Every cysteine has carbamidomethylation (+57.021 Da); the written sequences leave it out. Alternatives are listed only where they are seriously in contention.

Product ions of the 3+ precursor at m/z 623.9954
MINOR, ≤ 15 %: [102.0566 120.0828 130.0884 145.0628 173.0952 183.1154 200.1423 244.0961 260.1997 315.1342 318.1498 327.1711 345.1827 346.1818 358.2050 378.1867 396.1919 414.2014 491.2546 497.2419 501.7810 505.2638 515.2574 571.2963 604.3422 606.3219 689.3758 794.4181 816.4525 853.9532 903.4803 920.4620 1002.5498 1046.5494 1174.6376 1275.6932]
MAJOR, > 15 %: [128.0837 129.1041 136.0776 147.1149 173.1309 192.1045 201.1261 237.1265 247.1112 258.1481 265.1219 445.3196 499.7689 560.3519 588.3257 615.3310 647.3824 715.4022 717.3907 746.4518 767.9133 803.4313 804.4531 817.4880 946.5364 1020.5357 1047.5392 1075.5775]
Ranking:
- YTATGTTVEEAVSN[Deamidated]GLKK	98%
PTMs: deamidation on N14
Elemental formula: C80H132N20O31
Calculated monoisotopic mass: 1868.9367 Da
Precursor error: +14.8 ppm
Bond coverage: 14 of 17
Protein: RNA-binding protein KhpB (jag, A0AAW9K8E4)
Residues: 4-21
Species: Carnobacterium maltaromaticum
Assigned peaks: y1 +K = 147.1149, y4 +GLK = 445.3196, y5 +N[Deamidated] = 560.3519, y6 +S = 647.3824, y7 +V = 746.4518, y8 +A = 817.4880, y9 +E = 946.5364, y10 +E = 1075.5775, y11 +V = 1174.6376, y12 +T = 1275.6932, y14^2 +GT = 717.3907, y15^2 +T = 767.9133, y16^2 +A = 803.4313, y17^2 +T = 853.9532, b2 +YT = 265.1219, y1-H2O = 129.1041, y1-NH3 = 130.0884, y16-H2O^2 = 794.4181, b2-H2O = 247.1112, b3-H2O = 318.1498, a2 = 237.1265, internal AVS = 258.1481, Imm-E = 102.0566, Imm-Y = 136.0776

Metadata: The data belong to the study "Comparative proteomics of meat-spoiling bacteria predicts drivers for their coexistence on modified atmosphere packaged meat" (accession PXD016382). Recorded for this sample: material: bacterial cells; medium: meat simulation medium; time: exponential growth phase. Peptides were generated by digestion with trypsin. These are HCD spectra acquired on Q Exactive HF-X.